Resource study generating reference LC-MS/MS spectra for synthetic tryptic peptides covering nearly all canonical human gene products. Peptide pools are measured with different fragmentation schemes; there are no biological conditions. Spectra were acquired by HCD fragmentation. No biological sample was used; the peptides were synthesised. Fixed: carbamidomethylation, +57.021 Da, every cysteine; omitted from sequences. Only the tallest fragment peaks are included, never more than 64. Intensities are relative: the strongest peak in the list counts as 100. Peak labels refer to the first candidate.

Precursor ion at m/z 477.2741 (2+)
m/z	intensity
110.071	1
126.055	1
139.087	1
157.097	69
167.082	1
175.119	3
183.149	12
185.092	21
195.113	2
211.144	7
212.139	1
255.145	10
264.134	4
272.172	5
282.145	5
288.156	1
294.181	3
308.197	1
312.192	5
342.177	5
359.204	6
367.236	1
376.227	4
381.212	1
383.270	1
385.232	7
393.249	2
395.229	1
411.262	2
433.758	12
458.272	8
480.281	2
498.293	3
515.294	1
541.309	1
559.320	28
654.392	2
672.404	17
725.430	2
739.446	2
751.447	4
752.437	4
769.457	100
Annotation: 175.119: y(1) | 272.172: y(2) | 359.204: y(3) | 458.272: y(4) | 559.320: y(5) | 672.404: y(6) | 769.457: y(7) | 385.232: y(7) 2+ | 433.758: y(8) 2+ | 185.092: b(2) | 282.145: b(3) | 395.229: b(4) | 255.145: y(2)-NH3 | 342.177: y(3)-NH3 | 541.309: y(5)-H2O | 654.392: y(6)-H2O | 751.447: y(7)-H2O | 752.437: y(7)-NH3 | 376.227: y(7)-H2O 2+ | 167.082: b(2)-H2O | 264.134: b(3)-H2O | 157.097: a(2) | 367.236: a(4) | 183.149: internal-PL-CO | 195.113: internal-PP | 211.144: internal-PL | 288.156: internal-TVS | 294.181: internal-PLT-H2O | 308.197: internal-PPL | 312.192: internal-PLT | 411.262: internal-PLTV | 498.293: internal-PLTVS
Peptide call: SPPLTVSPR, probability 99%
Modifications: none | Theoretical neutral mass: 952.5342 Da | Mass error: -0.6 ppm | Order not fixed by the main ion series: none